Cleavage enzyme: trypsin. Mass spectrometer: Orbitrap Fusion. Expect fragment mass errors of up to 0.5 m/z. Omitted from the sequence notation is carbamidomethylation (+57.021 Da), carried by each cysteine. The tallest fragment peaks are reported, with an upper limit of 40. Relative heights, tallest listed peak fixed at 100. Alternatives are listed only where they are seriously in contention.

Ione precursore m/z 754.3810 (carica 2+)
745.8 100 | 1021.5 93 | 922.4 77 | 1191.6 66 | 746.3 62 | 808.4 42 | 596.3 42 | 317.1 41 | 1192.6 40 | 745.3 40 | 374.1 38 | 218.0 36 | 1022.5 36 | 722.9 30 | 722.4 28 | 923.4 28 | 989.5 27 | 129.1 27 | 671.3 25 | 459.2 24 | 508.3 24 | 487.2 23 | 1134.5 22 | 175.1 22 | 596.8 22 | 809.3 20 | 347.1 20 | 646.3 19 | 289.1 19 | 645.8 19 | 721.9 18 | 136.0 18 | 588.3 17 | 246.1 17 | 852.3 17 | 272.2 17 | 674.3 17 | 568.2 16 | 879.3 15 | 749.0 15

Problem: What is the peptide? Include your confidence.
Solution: CGVGIVNHYYVAR [99%]

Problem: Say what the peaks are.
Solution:
175.1	y1+
246.1	y2+
508.3	y4+
671.3	y5+
808.4	y6+
922.4	y7+
1021.5	y8+
1134.5	y9+
1191.6	y10+
596.3	y10++
646.3	y11++
674.3	y12++
218.0	b2+
317.1	b3+
374.1	b4+
487.2	b5+
568.2	b6-H2O+
289.1	a3+
459.2	a5+
745.8	precursor-H2O++
746.3	precursor-NH3++
136.0	imm(Y)
809.3	y6+ isotope
923.4	y7+ isotope
1022.5	y8+ isotope
1192.6	y10+ isotope

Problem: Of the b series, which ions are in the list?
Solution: b2, b3, b4 and b5.

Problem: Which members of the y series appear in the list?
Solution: y1, y2, y4, y5, y6, y7, y8, y9, y10, y11 and y12.

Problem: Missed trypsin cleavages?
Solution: Zero.